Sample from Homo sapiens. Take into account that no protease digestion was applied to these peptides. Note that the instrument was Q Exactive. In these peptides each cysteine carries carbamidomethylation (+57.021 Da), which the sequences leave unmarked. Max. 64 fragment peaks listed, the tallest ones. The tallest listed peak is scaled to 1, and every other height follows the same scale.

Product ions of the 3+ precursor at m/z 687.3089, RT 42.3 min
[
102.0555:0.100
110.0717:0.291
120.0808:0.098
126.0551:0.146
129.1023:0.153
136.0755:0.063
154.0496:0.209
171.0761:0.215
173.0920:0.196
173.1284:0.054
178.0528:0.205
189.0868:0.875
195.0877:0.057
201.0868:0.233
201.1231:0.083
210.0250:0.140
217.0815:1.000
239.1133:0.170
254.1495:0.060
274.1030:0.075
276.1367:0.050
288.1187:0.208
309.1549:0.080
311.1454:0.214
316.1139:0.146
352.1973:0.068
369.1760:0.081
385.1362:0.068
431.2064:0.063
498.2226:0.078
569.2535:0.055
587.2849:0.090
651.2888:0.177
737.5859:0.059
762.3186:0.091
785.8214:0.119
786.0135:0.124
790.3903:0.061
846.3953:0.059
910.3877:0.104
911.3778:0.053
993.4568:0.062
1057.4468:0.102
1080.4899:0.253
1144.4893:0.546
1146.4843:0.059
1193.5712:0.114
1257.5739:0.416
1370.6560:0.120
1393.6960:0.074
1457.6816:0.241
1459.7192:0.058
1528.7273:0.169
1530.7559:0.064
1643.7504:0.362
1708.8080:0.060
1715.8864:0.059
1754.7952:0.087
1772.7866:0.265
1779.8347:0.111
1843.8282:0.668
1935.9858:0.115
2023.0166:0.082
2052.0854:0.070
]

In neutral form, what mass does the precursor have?
2058.905 Da, calculated as (m/z − 1.00728) × 3.

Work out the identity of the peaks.
ion	m/z
y3	431.2064
y5	651.2888
y7	910.3877
y8	1057.4468
y9	1144.4893
y10	1257.5739
y11	1370.6560
y12	1457.6816
y13	1528.7273
y14	1643.7504
y15	1772.7866
y16	1843.8282
b2	217.0815
b3	288.1187
y6-NH3	762.3186
y7-CH4SO	846.3953
y8-CH4SO	993.4568
y9-CH4SO	1080.4899
y10-CH4SO	1193.5712
y12-CH4SO	1393.6960
y15-H2O	1754.7952
y16-CH4SO	1779.8347
a2	189.0868
int EA-CO	173.0920
int SL-CO	173.1284
int EA	201.0868
int SL	201.1231
int DAS	274.1030
int M[+15.9949]K	276.1367
int AED	316.1139
imm(E)	102.0555
imm(H)	110.0717
imm(F)	120.0808
imm(Y)	136.0755

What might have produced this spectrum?
SEAEDASLLSFMQGYM[+15.9949]KH, 0.99